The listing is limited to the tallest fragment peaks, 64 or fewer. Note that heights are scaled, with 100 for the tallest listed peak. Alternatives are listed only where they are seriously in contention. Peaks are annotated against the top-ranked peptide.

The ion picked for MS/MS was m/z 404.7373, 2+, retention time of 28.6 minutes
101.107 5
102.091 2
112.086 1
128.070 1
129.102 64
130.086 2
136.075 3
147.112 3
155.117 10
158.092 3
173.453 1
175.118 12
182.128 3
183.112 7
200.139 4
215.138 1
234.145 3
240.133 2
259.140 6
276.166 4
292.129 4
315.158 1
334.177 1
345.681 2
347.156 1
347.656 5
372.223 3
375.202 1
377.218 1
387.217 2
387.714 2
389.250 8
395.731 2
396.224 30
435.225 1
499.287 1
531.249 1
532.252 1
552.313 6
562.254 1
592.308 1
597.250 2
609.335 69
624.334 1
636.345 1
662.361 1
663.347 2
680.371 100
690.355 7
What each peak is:
m/z 175.12: y1+
m/z 276.17: y2+
m/z 389.25: y3+
m/z 552.31: y4+
m/z 609.34: y5+
m/z 680.37: y6+
m/z 200.14: b2+
m/z 158.09: y1-NH3+
m/z 259.14: y2-NH3+
m/z 372.22: y3-NH3+
m/z 592.31: y5-NH3+
m/z 662.36: y6-H2O+
m/z 663.35: y6-NH3+
m/z 182.13: b2-H2O+
m/z 183.11: b2-NH3+
m/z 240.13: b3-NH3+
m/z 101.11: a1+
m/z 395.73: precursor-H2O++
m/z 396.22: precursor-NH3++
m/z 215.14: int(LT)
m/z 292.13: int(AGY)
m/z 334.18: int(GYL)
m/z 435.23: int(GYLT)
m/z 112.09: Imm-R-NH3
m/z 136.08: Imm-Y
Proposed peptide: KAGYLTR
Certainty: secure
Modified residues: none | Calculated monoisotopic mass: 807.4603 Da | Precursor error: -0.3 ppm | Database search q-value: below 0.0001 | Source protein: Small ribosomal subunit protein uS9 (rpsI, C0CVE1) | Protein's organism: [Clostridium] asparagiforme | Observed mass: 807.460 Da | Order not fixed by the main ion series: none

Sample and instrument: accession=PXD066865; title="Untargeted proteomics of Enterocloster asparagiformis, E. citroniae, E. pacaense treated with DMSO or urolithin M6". Recorded for this sample: material: cell lysate; treatment: vehicle (DMSO); time: 4 h. For digestion, trypsin was used. Analysis was carried out on Orbitrap Fusion.